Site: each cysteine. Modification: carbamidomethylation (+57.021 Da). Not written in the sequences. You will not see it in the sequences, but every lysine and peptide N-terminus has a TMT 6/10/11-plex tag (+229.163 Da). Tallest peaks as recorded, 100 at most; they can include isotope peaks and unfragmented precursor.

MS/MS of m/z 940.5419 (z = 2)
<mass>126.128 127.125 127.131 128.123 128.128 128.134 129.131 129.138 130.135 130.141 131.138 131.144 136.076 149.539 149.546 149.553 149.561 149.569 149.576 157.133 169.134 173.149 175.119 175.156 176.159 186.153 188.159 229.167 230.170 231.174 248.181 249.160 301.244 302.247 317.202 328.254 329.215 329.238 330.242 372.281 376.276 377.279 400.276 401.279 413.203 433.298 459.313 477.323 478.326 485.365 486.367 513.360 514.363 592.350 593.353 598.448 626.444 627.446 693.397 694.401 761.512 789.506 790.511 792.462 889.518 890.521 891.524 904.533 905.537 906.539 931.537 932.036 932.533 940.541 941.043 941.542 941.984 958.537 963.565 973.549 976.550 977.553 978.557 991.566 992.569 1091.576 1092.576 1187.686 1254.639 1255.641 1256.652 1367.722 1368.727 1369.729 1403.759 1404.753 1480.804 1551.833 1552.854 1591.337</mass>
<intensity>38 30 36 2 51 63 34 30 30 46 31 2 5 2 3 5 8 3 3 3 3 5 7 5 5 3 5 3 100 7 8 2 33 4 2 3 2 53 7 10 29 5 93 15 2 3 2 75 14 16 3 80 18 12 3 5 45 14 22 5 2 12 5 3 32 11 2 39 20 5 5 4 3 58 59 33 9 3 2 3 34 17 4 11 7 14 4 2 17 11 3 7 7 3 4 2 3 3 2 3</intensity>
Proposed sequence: VAIIYDSPVTDTK (99%)
Mods: only the fixed ones
Monoisotopic mass: 1879.0708 Da
Error: -0.8 ppm
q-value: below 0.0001
Neutral mass: 1879.069 Da
Order not shown by the fragments: none
Identified fragments: 230.170 cleaved tag | 400.276 b2 | 513.360 b3 | 477.323 y2 | 128.134 reporter | 941.043 parent^2+ isotope | 940.541 parent^2+ | 329.238 b1 | 128.128 reporter | 130.141 reporter | 626.444 b4 | 904.533 b6 | 126.128 reporter | 127.131 reporter | 129.131 reporter | 976.550 y7 | 941.542 parent^2+ 2nd isotope | 301.244 a1 | 889.518 y6 | 131.138 reporter | 129.138 reporter | 127.125 reporter | 130.135 reporter | 376.276 y1 | 693.397 y4 | 905.537 b6 isotope | 514.363 b3 isotope | 977.553 y7 isotope | 1254.639 y9 | 485.365 a3 | 401.279 b2 isotope | 478.326 y2 isotope | 627.446 b4 isotope | 1091.576 y8 | 789.506 b5 | 592.350 y3 | 1255.641 y9 isotope | 890.521 y6 isotope | 991.566 b7 | 372.281 a2 | 1367.722 y10 | 1368.727 y10 isotope | 330.242 b1 isotope | 231.174 cleaved tag isotope | 992.569 b7 isotope | 377.279 y1 isotope | 694.401 y4 isotope | 790.511 b5 isotope | 931.537 parent-H2O^2+ | 906.539 b6 2nd isotope | 136.076 imm(Y) | 598.448 a4 | 1092.576 y8 isotope | 932.036 parent-H2O^2+ isotope | 302.247 a1 isotope | 978.557 y7 2nd isotope | 1403.759 b11 | 1480.804 y11 | 593.353 y3 isotope | 1256.652 y9 2nd isotope | 958.537 y7-H2O | 973.549 b7-H2O | 932.533 parent-H2O^2+ 2nd isotope | 792.462 y5 | 1551.833 y12 | 486.367 a3 isotope | 1369.729 y10 2nd isotope | 413.203 internal PVTD | 1404.753 b11 isotope | 1187.686 b9 | 761.512 a5 | 963.565 a7 | 891.524 y6 2nd isotope | 128.123 reporter | 131.144 reporter | 459.313 y2-H2O

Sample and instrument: In terms of species, the sample is from Sus scrofa domesticus. The sample: strain: Large White; material: myocardial tissue. Protease: trypsin. Spectra from Orbitrap Fusion, fragmentation method HCD.